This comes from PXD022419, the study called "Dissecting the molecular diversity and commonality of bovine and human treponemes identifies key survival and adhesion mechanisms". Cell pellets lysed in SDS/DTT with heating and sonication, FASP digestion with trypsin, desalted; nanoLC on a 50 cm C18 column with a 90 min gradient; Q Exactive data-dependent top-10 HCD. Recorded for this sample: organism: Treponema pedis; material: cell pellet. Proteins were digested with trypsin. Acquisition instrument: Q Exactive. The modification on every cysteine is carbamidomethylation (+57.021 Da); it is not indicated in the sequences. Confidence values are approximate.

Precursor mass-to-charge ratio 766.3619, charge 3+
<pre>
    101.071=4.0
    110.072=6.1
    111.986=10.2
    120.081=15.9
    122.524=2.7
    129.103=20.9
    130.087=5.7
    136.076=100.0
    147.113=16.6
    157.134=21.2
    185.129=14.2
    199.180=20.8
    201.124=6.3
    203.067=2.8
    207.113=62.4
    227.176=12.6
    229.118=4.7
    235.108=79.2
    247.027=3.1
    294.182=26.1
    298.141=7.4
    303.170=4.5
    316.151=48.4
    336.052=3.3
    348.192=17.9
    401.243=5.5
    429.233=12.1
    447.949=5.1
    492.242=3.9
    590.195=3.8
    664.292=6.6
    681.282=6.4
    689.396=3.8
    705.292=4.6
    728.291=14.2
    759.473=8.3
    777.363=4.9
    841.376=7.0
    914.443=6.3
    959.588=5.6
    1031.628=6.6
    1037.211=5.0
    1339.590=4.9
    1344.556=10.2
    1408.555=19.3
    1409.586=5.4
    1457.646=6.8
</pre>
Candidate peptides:
- YAILSDILGEEDHLGDM(ox)DFK: good, 90%
PTMs: oxidation on M17
Elemental formula: C101H153N23O36S
Precursor mass error: +3.0 ppm
Intensity explained: 81%
Bond coverage: 6 of 19
Precursor neutral mass: 2296.064 Da
Fragment assignments: y1 = 147.11, y2 = 294.18, y6 = 728.29, y7 = 841.38, b2 = 235.11, b3 = 348.19, y1-H2O = 129.10, y1-NH3 = 130.09, y4-CH4SO = 492.24, y6-CH4SO = 664.29, y8-CH4SO = 914.44, y13-CH4SO = 1457.65, a2 = 207.11, internal AI-CO = 157.13, internal AI = 185.13, internal IL-CO = 199.18, internal LS = 201.12, internal SD = 203.07, internal IL = 227.18, internal DI = 229.12, internal LSD-H2O = 298.14, internal LSD = 316.15, internal ILSD = 429.23, immonium H = 110.07, immonium F = 120.08, immonium Y = 136.08